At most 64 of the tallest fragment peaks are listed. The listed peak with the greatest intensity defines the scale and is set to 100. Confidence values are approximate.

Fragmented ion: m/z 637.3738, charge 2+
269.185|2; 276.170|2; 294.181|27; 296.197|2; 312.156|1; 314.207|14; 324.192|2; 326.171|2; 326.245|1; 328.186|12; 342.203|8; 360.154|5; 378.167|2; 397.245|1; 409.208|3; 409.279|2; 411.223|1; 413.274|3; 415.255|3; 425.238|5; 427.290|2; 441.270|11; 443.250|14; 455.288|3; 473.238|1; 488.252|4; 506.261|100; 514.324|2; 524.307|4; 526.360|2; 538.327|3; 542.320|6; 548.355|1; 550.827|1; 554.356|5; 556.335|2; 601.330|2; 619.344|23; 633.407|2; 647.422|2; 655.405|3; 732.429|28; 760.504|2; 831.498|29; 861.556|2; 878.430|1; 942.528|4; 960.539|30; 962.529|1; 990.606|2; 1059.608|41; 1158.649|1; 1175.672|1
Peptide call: TIVEVLIPDFK [99%]
Theoretical neutral mass: 1272.7329 Da | Share of listed intensity explained: 86% | Cleavages seen: 8 of 10 | Residues whose order the peaks leave open: T1-I2, F10-K11
Interpreted peaks:
  294.181 y_2+
  409.208 y_3+
  506.261 y_4+
  619.344 y_5+
  732.429 y_6+
  831.498 y_7+
  960.539 y_8+
  1059.608 y_9+
  314.207 b_3+
  443.250 b_4+
  542.320 b_5+
  655.405 b_6+
  276.170 y_2-H2O+
  488.252 y_4-H2O+
  601.330 y_5-H2O+
  942.528 y_8-H2O+
  296.197 b_3-H2O+
  425.238 b_4-H2O+
  524.307 b_5-H2O+
  415.255 a_4+
  514.324 a_5+
  326.171 internal IPD
  326.245 internal VLI
  328.186 internal VEV
  360.154 internal PDF
  455.288 internal EVLI
  473.238 internal IPDF
Further peaks fit a co-eluting peptide: EIVVEGQPGEELFVVIR [z=3] - b_3+ 342.203, b_4+ 441.270, y_5+ 633.407, y_10+ 1158.649

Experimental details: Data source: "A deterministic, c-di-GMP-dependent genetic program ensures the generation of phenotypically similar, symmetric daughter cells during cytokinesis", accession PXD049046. The sample was prepared from Myxococcus xanthus. Recorded for this sample: material: cells; treatment: biotin 100 µM and cephalexin 35 µg/ml; time: 4 h; medium: 1% CTT liquid medium; extract: streptavidin enrichment of biotinylated proteins, on-bead tryptic digest. The protease here was trypsin. MS/MS on Orbitrap Exploris 480, fragmentation by HCD.